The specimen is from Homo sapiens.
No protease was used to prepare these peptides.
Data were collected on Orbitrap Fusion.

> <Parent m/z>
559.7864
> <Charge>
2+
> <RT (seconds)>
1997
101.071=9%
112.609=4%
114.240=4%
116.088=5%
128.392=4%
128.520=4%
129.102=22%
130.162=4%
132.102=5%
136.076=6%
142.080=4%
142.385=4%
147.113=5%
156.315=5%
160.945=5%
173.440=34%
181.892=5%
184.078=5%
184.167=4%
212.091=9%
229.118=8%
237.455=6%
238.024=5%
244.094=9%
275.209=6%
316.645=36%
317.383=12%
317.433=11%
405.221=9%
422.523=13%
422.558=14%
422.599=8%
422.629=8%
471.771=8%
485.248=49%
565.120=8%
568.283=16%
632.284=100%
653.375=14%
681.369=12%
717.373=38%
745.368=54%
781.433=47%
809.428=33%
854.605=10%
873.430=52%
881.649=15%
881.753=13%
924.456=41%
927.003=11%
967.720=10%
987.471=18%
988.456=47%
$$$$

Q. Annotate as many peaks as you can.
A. 101.071 imm. Q, 132.102 y1, 229.118 y2-NH3, 316.645 b5²⁺, 485.248 b4, 568.283 b5-CH4SO, 632.284 b5, 681.369 b6-CH4SO, 717.373 a6, 745.368 b6, 809.428 b7-CH4SO, 873.430 b7, 987.471 b8

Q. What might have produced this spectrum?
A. RQAEM[+15.9949]LQNL
Confidence in the match: 99%

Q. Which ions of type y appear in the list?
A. y1.

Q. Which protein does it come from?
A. Krueppel-like factor 5 (KLF5, Q13887), residues 314 to 322.

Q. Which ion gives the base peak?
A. The m/z 632.284 peak is b5, meaning the first 5 residues (RQAEM), charge 1+.

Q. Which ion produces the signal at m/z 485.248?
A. Ion b4 is the peak at m/z 485.248: the first 4 residues (RQAE), charge 1+.